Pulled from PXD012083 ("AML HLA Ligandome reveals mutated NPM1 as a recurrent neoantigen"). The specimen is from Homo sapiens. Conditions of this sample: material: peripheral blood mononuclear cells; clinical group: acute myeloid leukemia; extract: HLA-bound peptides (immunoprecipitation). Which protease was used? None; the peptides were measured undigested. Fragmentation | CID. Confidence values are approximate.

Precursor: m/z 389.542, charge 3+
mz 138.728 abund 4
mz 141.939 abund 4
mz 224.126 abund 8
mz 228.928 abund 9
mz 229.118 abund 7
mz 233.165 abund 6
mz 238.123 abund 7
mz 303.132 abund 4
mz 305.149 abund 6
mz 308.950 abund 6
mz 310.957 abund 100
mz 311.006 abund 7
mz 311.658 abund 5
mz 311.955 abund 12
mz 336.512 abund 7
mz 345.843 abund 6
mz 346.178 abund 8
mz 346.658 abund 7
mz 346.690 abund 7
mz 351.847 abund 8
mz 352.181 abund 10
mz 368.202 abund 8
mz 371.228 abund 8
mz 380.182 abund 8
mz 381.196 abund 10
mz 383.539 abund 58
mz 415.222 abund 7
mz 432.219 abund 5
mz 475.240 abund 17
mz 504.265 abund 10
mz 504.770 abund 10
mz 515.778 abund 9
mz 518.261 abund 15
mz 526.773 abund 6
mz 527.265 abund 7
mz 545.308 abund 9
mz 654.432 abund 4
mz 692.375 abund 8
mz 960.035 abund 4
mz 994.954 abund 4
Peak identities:
- y(3) +YHL, 432.22
- y(4) +I, 545.31
- y(5) +F, 692.38
- y(5)^2, 346.69
- y(6)^2 +H, 415.22
- b(4), 475.24
- b(4)^2, 238.12
- b(5)^2 +F, 311.66
- b(6)^2 +I, 368.20
- b(8)^2 +YH, 518.26
- b(4)-H2O^2, 229.12
- prec-H2O^3, 383.54
Putative peptide: HTVHFIYHL
Estimated confidence: near certain, 99%
Formula: C57H79N15O12 | Explained intensity: 35% | Bonds covered: 5 of 8 | Neutral mass: 1165.604 Da | Residues whose order the peaks leave open: H1-V3, Y7-H8